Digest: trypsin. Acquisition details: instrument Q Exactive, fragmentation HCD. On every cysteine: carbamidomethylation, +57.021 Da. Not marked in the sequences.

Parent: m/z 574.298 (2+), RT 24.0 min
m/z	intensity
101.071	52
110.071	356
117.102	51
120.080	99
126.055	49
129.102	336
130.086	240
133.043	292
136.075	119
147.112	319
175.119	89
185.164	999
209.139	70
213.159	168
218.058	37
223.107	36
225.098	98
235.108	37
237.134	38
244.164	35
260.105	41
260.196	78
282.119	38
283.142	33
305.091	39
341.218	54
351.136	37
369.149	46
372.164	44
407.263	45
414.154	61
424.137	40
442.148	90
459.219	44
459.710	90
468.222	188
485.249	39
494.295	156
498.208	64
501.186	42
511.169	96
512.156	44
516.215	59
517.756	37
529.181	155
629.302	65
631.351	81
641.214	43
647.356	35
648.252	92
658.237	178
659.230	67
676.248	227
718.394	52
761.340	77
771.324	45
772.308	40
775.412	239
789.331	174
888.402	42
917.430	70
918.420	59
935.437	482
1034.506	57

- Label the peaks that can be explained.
  immonium H at 110.07 | immonium F at 120.08 | y1-H2O at 129.10 | y1-NH3 at 130.09 | immonium C(cam) at 133.04 | y1 at 147.11 | a2 at 185.16 | b2 at 213.16 | int(CG) at 218.06 | int(SH) at 225.10 | int(SF) at 235.11 | int(VC) at 260.11 | y2 at 260.20 | int(GSH) at 282.12 | int(CGS) at 305.09 | int(GSHS) at 369.15 | int(HSF) at 372.16 | y3 at 407.26 | int(CGSH) at 442.15 | y8-H2O++ at 459.22 | y8-NH3++ at 459.71 | y8++ at 468.22 | int(HSFI) at 485.25 | y4 at 494.30 | y9++ at 517.76 | y5 at 631.35 | y7 at 775.41 | b8 at 888.40 | y8-H2O at 917.43 | y8 at 935.44 | y9 at 1034.51

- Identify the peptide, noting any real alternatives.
    LVCGSHSFIK | 0.99

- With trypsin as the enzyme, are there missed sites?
  No.

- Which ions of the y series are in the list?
  y1, y2, y3, y4, y5, y7, y8 and y9.

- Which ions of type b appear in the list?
  b2 and b8.

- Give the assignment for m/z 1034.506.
  You are looking at y9 at m/z 1034.506, which corresponds to the last 9 residues (VCGSHSFIK), charge 1+.